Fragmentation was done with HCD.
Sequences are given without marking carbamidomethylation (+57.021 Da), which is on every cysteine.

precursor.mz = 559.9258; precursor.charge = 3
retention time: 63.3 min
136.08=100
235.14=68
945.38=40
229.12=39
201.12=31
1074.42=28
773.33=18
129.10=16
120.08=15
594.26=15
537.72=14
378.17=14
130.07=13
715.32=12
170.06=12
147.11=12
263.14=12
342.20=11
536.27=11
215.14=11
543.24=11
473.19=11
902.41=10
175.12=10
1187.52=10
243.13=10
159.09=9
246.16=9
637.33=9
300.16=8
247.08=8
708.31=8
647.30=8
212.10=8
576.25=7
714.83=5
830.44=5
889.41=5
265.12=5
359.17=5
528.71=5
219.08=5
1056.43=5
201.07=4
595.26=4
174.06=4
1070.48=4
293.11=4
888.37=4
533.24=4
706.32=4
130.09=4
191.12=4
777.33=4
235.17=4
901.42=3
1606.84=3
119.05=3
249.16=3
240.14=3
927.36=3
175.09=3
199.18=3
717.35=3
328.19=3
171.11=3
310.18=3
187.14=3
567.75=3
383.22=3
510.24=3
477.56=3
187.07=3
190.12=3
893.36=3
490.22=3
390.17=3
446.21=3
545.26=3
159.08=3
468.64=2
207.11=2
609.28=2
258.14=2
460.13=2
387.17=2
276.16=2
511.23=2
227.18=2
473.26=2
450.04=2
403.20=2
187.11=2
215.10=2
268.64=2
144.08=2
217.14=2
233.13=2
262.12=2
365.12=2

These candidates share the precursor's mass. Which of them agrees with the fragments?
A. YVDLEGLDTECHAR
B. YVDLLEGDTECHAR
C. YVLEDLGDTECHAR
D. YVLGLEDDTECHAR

Final answer: B, YVDLLEGDTECHAR.

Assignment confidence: 99%
Peak assignments: 136.08 Y immonium | 159.08 internal-EG-CO | 175.12 y1 | 187.07 internal-EG | 187.11 internal-VD-CO | 199.18 internal-LL-CO | 201.12 internal-DL-CO | 215.10 internal-VD | 215.14 internal-LE-CO | 227.18 internal-LL | 229.12 internal-DL | 235.14 a2 | 243.13 internal-LE | 246.16 y2 | 263.14 b2 | 300.16 internal-LEG | 328.19 internal-VDL | 342.20 internal-DLL | 378.17 b3 | 383.22 y3 | 387.17 y6++ | 473.19 y8++ | 528.71 y9-H2O++ | 537.72 y9++ | 543.24 y4 | 594.26 y10++ | 708.31 y12++ | 773.33 y6 | 888.37 y7 | 945.38 y8 | 1074.42 y9 | 1187.52 y10